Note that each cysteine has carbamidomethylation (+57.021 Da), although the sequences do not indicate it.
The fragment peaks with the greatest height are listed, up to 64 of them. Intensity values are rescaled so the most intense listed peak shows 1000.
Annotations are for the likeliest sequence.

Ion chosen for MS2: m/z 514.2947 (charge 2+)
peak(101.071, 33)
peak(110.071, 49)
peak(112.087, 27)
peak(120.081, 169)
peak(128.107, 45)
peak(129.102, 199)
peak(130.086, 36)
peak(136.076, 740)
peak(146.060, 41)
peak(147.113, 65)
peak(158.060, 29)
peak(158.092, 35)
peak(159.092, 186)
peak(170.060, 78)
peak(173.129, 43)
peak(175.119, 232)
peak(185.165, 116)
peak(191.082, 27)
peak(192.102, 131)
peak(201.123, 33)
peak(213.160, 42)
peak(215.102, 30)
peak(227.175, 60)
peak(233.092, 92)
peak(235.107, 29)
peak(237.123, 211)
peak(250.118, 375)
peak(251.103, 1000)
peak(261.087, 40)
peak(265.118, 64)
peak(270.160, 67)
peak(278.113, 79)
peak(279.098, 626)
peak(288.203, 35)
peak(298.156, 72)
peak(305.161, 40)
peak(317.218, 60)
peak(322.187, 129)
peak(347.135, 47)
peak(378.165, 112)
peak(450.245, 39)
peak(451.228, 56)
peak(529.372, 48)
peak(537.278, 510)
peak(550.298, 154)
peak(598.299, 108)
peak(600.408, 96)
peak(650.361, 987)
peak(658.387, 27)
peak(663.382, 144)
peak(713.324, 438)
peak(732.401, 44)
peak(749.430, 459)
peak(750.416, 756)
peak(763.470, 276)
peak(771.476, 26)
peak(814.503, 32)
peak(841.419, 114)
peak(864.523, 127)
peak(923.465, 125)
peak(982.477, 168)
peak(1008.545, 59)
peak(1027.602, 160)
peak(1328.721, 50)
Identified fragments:
147.113	y1 +K
317.218	y3 +GI
529.372	y5 +LV
600.408	y6 +A
763.470	y7 +Y
864.523	y8 +T
265.118	b2 +YT
129.102	y1-H2O
130.086	y1-NH3
237.123	a2
136.076	imm(Y)
Peptide call: YTYALVGIK, very strong, 99%
Mods: none | Elemental formula: C50H78N10O13 | Monoisotopic mass: 1026.5750 Da | Bonds covered: 6 of 8 | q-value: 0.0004 | Order not shown by the fragments: L5-V6, G7-I8

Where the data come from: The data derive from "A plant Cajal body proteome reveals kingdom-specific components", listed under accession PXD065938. Organism(s): Nicotiana benthamiana. The sample: material: leaf nuclear fractions and isolated Cajal bodies; extract: fluorescence-activated sorted nuclei and particles, crosslink reversed; method: label-free, Orbitrap Exploris 480, top20 HCD; pooled peak list. Digestion: trypsin. The peak lists were processed by MaxQuant, which moves fragments of known charge to their 1+ m/z.